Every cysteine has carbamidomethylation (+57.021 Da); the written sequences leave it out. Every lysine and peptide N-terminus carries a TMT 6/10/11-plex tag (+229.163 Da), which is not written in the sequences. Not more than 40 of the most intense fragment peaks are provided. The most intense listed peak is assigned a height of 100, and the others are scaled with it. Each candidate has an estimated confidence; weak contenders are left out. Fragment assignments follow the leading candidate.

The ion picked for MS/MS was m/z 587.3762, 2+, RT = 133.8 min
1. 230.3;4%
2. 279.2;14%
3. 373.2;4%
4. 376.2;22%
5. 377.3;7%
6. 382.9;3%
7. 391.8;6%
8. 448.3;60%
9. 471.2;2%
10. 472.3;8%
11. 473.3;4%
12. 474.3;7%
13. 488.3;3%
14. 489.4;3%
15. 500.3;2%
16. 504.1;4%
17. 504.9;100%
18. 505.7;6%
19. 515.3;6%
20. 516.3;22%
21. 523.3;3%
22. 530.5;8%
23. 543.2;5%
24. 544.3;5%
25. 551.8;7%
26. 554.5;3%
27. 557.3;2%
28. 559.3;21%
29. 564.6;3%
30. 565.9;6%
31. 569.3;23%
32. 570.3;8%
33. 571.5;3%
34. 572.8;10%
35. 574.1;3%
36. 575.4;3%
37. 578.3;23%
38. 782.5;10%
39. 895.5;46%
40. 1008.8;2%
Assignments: b6 895.5, precursor-18^2 578.3, y2 279.2, b5 782.5, b2 471.2, b7 1008.8
Top candidate: QLPTLILF
Estimated confidence: 0.98
PTMs: only the fixed ones
Formula: C55[13C]4H97N10[15N]O13
Calculated mass: 1172.7372 Da
Precursor error: +0.6 ppm
Bond coverage: 4 of 7
Species: Mus musculus
Observed mass: 1172.738 Da
Order taken from the database: Q1-L2, P3-L5

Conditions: The specimen is from Mus musculus. Liver proteomes from male and female mice of 58 Collaborative Cross inbred strains were profiled to study genetic and sex regulation of protein abundance and map protein QTLs. Samples were multiplexed in twelve TMT11plex sets with a pooled reference channel, each fractionated before LC-MS/MS. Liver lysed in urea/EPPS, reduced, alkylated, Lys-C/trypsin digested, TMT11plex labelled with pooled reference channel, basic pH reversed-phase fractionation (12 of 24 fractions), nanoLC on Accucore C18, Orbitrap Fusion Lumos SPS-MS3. Conditions of this sample: material: liver; strain: Collaborative Cross inbred strains (mixed); mixed: 10 Collaborative Cross mice of both sexes plus pooled reference channel. The digestion used trypsin. Instrument used: Orbitrap Fusion Lumos. Fragmentation used: CID. The fragment scans are low resolution (about ±0.5 m/z).